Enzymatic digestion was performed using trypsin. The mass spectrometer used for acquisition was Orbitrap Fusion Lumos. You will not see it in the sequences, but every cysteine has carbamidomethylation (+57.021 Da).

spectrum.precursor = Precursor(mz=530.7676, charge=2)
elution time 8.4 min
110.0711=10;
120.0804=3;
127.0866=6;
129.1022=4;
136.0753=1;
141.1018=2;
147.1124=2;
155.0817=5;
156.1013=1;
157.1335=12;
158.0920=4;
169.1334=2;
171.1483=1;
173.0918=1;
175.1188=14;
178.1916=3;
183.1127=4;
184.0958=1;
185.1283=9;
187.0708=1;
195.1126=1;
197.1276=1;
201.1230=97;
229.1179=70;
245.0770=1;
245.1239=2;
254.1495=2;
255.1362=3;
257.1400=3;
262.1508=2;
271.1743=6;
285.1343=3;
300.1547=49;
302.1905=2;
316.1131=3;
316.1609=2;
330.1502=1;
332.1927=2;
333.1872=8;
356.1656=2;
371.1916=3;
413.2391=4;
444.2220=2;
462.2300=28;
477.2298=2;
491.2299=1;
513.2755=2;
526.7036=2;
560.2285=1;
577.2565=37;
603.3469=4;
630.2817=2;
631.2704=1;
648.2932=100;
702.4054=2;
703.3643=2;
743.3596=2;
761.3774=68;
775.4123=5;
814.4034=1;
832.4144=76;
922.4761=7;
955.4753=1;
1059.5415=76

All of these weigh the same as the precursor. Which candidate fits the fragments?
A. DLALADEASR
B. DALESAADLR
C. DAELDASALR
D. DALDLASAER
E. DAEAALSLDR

The answer is A, DLALADEASR. Per candidate, the matched b and y ions number 11 for A, 4 for B, 3 for C, 5 for D and 4 for E.

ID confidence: 99%
Peak labels: 175.12 [y1]; 262.15 [y2]; 333.19 [y3]; 462.23 [y4]; 577.26 [y5]; 648.29 [y6]; 761.38 [y7]; 832.41 [y8]; 229.12 [b2]; 300.15 [b3]; 413.24 [b4]; 158.09 [y1-NH3]; 245.12 [y2-NH3]; 316.16 [y3-NH3]; 444.22 [y4-H2O]; 560.23 [y5-NH3]; 630.28 [y6-H2O]; 631.27 [y6-NH3]; 743.36 [y7-H2O]; 814.40 [y8-H2O]; 201.12 [a2]; 157.13 [int LA-CO]; 185.13 [int LA]; 187.07 [int AD]; 245.08 [int DE]; 316.11 [int ADE]; 371.19 [int ALAD]